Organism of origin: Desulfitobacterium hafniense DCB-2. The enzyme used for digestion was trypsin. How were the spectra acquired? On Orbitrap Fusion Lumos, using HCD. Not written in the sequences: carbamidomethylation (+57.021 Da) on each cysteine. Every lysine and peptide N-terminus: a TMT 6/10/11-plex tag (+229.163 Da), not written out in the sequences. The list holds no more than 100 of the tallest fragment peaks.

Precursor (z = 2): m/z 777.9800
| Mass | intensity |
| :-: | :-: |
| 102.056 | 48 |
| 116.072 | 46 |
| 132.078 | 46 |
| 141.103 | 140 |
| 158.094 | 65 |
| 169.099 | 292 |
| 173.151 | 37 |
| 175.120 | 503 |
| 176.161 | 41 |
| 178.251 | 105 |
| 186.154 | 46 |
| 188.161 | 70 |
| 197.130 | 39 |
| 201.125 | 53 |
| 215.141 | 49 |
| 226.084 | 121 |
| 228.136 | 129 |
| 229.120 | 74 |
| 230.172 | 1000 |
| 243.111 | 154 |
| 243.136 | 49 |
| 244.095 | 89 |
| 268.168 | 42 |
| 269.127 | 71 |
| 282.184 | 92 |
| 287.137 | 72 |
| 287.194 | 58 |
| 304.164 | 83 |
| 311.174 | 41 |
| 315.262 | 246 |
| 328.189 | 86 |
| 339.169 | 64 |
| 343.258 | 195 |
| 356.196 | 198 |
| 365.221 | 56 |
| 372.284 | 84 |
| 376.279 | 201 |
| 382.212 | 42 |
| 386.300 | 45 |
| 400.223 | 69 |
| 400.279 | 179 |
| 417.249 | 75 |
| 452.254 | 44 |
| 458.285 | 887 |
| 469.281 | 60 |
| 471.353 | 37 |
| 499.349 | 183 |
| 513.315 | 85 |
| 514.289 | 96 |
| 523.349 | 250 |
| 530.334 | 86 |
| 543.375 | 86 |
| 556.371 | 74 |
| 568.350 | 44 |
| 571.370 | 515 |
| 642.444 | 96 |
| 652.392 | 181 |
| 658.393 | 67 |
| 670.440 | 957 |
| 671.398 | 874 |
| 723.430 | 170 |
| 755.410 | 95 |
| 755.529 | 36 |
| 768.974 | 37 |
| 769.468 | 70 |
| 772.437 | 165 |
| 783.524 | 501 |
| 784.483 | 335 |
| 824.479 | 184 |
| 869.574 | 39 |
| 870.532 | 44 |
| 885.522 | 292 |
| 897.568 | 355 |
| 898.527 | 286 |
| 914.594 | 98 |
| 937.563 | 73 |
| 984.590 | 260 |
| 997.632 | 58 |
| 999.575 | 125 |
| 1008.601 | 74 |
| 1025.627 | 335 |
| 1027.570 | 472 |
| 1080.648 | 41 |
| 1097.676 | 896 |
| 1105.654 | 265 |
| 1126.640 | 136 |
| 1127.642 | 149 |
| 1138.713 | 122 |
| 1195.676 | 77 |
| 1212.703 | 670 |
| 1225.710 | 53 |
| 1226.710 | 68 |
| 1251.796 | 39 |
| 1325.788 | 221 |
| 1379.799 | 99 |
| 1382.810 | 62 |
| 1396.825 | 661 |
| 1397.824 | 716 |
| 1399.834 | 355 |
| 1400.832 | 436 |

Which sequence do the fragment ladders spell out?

The uncharged mass of the precursor at m/z 777.9800 (2+) is 1553.945 Da.

y-ion ladder, read starting at the C-terminus, from H2O plus a proton (19.018):
y1 175.120: +156.102 = R
y2 304.164: +129.044 = E
y3 417.249: +113.085 = L/I
y4 530.334: +113.085 = L/I
y5 658.393: +128.059 = Q
y6 772.437: +114.044 = N
y7 885.522: +113.085 = L/I
y8 984.590: +99.068 = V
y9 1097.676: +113.086 = L/I
y10 1212.703: +115.027 = D
Final y -> MH+: 342.25 = L/I with the terminal +229.16

b ladder, starting at 1.007 for a proton, read from the N-terminus:
b1 343.258: +342.251 = L/I with the terminal +229.16
b2 458.285: +115.027 = D
b3 571.370: +113.085 = L/I
b4 670.440: +99.070 = V
b5 783.524: +113.084 = L/I
b6 897.568: +114.044 = N
b7 1025.627: +128.059 = Q
b8 1138.713: +113.086 = L/I
b9 1251.796: +113.083 = L/I
Step from the last b ion to MH+ less water: 285.15 = maybe E + R, or V + W; order not shown

Calculated mass 1553.934 Da; matched peptide IDLVINQLLER. The ladders do not distinguish L from I.

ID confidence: secure, 99%
Assigned peaks: 175.120 = y1 +R, 304.164 = y2 +E, 417.249 = y3 +L, 530.334 = y4 +L, 658.393 = y5 +Q, 772.437 = y6 +N, 885.522 = y7 +I, 984.590 = y8 +V, 1097.676 = y9 +L, 1212.703 = y10 +D, 343.258 = b1 +I, 458.285 = b2 +D, 571.370 = b3 +L, 670.440 = b4 +V, 783.524 = b5 +I, 897.568 = b6 +N, 1025.627 = b7 +Q, 1138.713 = b8 +L, 1251.796 = b9 +L, 158.094 = y1-NH3, 287.137 = y2-NH3, 400.223 = y3-NH3, 755.410 = y6-NH3, 1080.648 = y9-NH3, 1195.676 = y10-NH3, 1008.601 = b7-NH3, 315.262 = a1, 543.375 = a3, 642.444 = a4, 755.529 = a5, 869.574 = a6, 997.632 = a7, 768.974 = p-H2O++, 769.468 = p-NH3++, 201.125 = int. DL-CO, 215.141 = int. LE-CO, 228.136 = int. IN, 229.120 = int. DL, 243.111 = int. NQ, 243.136 = int. LE, 328.189 = int. DLV, 356.196 = int. INQ, 469.281 = int. INQL, 102.056 = imm E, 230.172 = whole tag